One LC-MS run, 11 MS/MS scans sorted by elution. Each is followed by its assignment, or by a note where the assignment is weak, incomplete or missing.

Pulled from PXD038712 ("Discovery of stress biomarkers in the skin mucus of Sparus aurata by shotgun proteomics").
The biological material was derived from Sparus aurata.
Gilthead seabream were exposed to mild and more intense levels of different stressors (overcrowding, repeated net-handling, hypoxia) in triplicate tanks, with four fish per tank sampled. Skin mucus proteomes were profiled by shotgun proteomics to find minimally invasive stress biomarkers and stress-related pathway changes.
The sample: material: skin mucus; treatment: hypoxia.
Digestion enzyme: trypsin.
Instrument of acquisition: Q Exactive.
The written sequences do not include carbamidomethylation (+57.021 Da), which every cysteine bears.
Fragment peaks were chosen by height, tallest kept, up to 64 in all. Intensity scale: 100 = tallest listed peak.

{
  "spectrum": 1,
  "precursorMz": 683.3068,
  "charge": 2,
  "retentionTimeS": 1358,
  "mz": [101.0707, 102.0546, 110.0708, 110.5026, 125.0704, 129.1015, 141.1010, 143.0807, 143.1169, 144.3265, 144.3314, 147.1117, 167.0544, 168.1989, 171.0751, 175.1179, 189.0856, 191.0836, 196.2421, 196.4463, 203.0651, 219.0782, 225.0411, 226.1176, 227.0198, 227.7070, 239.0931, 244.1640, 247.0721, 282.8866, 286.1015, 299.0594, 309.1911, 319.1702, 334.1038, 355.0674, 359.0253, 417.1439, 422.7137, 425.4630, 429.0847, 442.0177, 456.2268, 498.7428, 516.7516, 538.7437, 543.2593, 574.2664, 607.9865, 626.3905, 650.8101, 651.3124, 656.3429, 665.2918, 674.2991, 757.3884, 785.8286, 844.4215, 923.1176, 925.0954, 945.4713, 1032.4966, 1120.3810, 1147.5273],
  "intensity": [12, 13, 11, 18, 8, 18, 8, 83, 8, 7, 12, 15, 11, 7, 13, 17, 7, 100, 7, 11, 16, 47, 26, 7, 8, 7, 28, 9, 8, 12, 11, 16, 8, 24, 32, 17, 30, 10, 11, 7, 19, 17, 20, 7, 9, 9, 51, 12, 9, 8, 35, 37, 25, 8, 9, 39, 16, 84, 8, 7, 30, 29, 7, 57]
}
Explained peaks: 175.12 y1, 319.17 y3, 456.23 y4, 543.26 y5, 656.34 y6, 757.39 y7, 844.42 y8, 422.71 y8^2, 945.47 y9, 1032.50 y10, 516.75 y10^2, 1147.53 y11, 574.27 y11^2, 219.08 b2, 334.10 b3, 191.08 a2, 674.30 parent-H2O^2, 171.08 int. ST-H2O, 189.09 int. ST, 203.07 int. DS, 247.07 int. MD, 110.07 imm(H)
Interpretation: SMDSTSTLSHGSR
Reliability: 99%
Not ruled out: -

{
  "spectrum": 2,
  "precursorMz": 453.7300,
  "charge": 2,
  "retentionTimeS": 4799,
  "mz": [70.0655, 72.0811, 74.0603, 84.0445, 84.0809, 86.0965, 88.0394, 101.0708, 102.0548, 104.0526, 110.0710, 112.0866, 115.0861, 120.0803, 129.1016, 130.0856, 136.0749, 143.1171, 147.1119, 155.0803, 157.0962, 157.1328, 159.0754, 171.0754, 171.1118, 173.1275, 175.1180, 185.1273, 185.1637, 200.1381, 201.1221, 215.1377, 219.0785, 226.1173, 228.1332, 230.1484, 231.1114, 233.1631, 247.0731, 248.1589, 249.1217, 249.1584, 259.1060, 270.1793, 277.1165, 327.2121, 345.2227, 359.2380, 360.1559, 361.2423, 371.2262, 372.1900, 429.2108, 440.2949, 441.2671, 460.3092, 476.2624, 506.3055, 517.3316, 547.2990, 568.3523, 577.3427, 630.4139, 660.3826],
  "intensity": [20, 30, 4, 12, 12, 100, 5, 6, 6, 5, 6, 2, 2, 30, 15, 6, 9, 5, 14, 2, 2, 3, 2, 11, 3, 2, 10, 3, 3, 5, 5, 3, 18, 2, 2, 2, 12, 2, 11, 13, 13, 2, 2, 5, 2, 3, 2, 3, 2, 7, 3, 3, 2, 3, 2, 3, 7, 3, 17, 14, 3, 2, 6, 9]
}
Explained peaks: 175.12 y1, 345.22 y3, 476.26 y4, 547.30 y5, 660.38 y6, 247.07 b2, 360.16 b3, 327.21 y3-H2O, 88.04 a1, 219.08 a2, 143.12 int. AV-CO, 157.13 int. LA-CO, 171.11 int. AV, 185.13 int. LA, 72.08 imm(V), 86.10 imm(L/I), 104.05 imm(M), 112.09 imm(R-NH3)
Interpretation: DMLAMAVR
Reliability: 75%
Not ruled out: -
Apparently also in the isolation window: EFLGVITK, charge 2, m/z 453.77; its peaks: 147.11 y1, 248.16 y2, 277.12 b2, 361.24 y3, 460.31 y4, 517.33 y5, 630.41 y6

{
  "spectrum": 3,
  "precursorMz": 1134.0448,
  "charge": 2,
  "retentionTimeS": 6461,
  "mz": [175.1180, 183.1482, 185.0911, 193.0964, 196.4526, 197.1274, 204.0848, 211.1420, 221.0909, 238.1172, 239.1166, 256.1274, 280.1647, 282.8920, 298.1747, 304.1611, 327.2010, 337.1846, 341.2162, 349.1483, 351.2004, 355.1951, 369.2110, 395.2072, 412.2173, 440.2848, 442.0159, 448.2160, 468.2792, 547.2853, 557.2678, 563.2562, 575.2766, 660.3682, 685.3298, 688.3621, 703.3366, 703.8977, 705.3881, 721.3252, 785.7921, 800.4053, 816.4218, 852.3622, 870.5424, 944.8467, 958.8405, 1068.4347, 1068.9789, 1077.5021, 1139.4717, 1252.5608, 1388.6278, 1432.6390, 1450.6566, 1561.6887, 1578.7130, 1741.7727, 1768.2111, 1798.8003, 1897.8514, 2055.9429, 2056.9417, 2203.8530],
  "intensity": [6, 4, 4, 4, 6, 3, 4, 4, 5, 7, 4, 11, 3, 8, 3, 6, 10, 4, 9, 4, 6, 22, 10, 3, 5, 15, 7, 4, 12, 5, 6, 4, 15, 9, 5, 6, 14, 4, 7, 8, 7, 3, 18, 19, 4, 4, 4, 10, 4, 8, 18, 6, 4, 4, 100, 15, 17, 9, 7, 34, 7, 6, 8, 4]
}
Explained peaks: nothing assigned
Interpretation: unassigned

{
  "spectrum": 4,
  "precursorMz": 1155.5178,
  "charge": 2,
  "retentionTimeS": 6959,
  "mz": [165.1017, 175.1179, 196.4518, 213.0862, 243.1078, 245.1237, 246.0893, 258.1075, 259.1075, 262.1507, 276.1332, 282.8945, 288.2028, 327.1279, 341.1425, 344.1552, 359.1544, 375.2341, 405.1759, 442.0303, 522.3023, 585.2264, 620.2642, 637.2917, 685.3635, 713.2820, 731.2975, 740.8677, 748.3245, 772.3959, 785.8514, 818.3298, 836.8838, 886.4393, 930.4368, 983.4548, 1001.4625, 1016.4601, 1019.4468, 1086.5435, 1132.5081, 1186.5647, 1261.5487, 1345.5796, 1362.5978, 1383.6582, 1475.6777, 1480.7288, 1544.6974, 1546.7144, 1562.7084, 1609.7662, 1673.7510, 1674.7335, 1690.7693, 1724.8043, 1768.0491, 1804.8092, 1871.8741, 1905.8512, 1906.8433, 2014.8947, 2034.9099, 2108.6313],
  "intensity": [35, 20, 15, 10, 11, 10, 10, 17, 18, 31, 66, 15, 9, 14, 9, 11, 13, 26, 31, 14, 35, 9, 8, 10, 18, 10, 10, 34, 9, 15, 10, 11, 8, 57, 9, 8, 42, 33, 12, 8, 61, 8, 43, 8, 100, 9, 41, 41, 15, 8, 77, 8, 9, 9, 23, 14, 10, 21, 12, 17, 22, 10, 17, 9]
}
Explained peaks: 175.12 y1, 262.15 y2, 375.23 y3, 522.30 y4, 685.36 y5, 772.40 y6, 886.44 y7, 1001.46 y8, 1132.51 y9, 1261.55 y10, 1362.60 y11, 1475.68 y12, 1562.71 y13, 1690.77 y14, 1804.81 y15, 1905.85 y16, 2034.91 y17, 276.13 b2, 405.18 b3, 620.26 b5, 748.32 b6, 245.12 y2-NH3, 983.45 y8-H2O, 1345.58 y11-NH3, 1544.70 y13-H2O, 1673.75 y14-NH3, 836.88 y14-H2O^2, 259.11 b2-NH3, 731.30 b6-NH3, 818.33 b7-NH3, 930.44 b8-H2O, 243.11 int. NQ, 258.11 int. QE, 341.14 int. QET-H2O, 344.16 int. TNQ, 359.15 int. QET, 1906.84 y16 13C
Interpretation: FQETNQSLTEMDNSYFLSR
Reliability: 99%
Not ruled out: -

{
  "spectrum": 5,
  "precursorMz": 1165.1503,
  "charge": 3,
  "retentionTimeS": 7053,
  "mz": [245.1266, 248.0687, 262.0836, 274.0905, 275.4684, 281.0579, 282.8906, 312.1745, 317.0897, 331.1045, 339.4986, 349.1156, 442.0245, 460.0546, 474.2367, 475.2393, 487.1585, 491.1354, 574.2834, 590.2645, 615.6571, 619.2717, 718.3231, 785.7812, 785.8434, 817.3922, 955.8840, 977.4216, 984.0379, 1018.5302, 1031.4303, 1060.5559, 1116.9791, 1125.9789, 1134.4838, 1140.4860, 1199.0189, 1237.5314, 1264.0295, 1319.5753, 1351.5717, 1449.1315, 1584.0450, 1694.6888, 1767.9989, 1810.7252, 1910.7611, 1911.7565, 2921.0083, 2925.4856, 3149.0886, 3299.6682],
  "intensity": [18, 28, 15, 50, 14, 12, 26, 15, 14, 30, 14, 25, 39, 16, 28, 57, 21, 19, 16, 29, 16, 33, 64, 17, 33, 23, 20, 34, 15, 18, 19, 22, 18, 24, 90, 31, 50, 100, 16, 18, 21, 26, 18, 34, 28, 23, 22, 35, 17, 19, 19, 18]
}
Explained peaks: nothing assigned
Interpretation: unassigned

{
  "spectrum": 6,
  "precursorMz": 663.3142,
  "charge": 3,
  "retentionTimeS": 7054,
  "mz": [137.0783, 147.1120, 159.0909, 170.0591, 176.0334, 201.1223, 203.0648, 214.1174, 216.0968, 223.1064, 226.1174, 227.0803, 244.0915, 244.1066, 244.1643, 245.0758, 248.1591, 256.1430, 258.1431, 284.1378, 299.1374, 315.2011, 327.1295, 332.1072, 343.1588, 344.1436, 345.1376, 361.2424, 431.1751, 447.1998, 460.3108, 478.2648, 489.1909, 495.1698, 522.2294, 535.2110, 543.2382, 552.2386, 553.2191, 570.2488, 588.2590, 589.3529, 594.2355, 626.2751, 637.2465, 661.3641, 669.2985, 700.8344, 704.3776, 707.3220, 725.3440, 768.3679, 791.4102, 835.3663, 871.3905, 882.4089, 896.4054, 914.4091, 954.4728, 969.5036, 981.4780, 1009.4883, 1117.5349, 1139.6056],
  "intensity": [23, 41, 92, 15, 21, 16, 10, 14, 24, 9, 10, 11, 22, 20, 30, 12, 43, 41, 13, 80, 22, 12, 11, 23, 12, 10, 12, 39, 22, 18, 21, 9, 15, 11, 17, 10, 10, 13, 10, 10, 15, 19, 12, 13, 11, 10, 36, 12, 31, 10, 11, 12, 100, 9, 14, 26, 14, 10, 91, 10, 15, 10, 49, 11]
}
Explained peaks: 147.11 y1, 248.16 y2, 361.24 y3, 460.31 y4, 589.35 y5, 704.38 y6, 791.41 y7, 954.47 y8, 1117.53 y9, 700.83 y11^2, 489.19 b5, 588.26 b6, 871.39 b8, 570.25 b6-H2O, 203.06 int. SD, 216.10 int. TN, 244.09 int. NE, 245.08 int. DE, 256.14 int. PW-CO, 284.14 int. PW, 299.14 int. YY-CO, 327.13 int. YY, 332.11 int. SDE, 343.16 int. NEV, 344.14 int. DEV, 345.14 int. TNE, 431.18 int. SDEV, 447.20 int. PWY, 495.17 int. YSDE, 159.09 imm(W)
Interpretation: GSTNEVPWYYSDEVLTK
Reliability: 99%
Not ruled out: -

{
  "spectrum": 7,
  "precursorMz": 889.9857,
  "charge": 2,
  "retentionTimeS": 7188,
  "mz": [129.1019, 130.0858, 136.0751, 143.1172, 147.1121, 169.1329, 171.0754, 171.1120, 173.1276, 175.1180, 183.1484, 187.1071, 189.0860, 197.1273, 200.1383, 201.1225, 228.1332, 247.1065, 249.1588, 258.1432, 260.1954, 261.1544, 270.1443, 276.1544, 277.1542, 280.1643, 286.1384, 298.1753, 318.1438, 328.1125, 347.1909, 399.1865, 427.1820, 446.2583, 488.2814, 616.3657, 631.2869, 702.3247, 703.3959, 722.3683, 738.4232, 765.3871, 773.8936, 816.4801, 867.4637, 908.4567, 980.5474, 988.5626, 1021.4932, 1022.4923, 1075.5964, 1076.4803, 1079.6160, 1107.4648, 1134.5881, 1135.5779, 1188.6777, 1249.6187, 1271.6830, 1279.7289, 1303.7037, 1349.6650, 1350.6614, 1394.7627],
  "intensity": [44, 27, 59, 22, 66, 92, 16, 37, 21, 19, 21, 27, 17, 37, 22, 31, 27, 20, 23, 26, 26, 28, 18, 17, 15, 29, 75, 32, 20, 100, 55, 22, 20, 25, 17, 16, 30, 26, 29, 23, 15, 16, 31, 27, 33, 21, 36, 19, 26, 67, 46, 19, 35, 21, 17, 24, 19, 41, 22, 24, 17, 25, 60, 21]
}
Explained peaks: 175.12 y1, 616.37 y5, 703.40 y6, 816.48 y7, 286.14 b3, 201.12 a2, 258.14 a3
Interpretation: DLGDLPPPSALSLQTVR
Reliability: 65%
Not ruled out: -

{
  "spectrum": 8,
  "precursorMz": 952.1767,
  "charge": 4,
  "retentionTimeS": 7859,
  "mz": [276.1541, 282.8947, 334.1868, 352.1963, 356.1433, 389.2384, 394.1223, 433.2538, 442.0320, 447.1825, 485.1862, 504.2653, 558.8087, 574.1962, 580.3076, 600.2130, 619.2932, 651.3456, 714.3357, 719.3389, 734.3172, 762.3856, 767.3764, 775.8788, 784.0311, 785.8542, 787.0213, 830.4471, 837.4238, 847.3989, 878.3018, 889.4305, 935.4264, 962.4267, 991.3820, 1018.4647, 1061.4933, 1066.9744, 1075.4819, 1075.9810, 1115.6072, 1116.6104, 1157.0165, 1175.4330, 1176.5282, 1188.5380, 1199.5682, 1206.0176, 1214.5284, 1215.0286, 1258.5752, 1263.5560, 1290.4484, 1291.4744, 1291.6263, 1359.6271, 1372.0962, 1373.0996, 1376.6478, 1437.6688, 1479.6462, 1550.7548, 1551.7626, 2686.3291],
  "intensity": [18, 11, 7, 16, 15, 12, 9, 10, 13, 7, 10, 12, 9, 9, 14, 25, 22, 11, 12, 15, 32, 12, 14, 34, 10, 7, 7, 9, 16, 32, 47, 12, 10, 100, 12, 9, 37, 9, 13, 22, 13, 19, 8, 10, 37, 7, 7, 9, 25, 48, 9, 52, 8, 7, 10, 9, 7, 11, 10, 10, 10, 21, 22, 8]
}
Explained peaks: nothing assigned
Interpretation: not identified

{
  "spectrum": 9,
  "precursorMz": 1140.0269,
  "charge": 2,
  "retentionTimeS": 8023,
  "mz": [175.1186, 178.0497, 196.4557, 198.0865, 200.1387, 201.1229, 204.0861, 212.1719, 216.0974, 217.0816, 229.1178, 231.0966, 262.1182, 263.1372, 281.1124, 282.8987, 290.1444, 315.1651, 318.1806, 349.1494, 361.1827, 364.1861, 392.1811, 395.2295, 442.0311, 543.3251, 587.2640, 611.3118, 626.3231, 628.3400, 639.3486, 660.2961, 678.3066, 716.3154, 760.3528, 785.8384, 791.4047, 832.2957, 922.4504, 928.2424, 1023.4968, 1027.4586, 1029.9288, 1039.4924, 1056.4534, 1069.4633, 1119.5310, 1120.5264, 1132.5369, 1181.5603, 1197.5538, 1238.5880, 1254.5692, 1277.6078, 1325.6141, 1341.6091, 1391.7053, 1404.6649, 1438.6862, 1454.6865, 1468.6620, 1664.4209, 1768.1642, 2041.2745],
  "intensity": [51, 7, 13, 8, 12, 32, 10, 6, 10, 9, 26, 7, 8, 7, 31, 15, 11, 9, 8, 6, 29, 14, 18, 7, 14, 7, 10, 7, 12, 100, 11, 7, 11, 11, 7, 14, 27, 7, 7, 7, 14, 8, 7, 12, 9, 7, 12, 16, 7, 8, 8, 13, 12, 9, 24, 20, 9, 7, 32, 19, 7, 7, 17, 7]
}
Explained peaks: nothing assigned
Interpretation: none found

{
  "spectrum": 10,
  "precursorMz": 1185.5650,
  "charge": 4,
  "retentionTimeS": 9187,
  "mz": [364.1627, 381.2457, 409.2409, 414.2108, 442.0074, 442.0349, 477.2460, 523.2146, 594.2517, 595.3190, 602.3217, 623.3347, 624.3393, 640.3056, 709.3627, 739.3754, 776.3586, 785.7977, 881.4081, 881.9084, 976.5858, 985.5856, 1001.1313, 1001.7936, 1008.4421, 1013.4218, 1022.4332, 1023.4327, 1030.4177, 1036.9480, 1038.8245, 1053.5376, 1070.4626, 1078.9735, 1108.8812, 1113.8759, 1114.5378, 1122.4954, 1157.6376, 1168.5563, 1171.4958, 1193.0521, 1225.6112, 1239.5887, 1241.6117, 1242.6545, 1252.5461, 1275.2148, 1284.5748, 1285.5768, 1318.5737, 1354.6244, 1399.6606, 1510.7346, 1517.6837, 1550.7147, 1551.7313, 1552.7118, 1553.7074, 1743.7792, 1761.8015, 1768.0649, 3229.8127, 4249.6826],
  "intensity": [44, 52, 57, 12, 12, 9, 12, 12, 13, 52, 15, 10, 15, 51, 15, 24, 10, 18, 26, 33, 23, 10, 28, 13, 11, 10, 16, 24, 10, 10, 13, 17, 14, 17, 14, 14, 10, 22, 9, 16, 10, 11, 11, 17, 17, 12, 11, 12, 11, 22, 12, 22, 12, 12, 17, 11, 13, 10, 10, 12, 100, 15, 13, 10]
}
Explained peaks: nothing assigned
Interpretation: unassigned

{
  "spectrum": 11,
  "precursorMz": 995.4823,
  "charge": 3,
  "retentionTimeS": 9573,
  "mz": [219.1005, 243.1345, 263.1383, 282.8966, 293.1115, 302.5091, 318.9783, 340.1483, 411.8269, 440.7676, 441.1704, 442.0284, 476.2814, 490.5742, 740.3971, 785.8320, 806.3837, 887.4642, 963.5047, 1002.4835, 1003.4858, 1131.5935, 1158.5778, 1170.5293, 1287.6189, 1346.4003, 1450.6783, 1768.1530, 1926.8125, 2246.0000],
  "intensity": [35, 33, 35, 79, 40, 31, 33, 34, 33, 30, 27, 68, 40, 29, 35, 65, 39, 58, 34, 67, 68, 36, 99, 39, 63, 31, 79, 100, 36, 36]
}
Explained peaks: nothing assigned
Interpretation: none found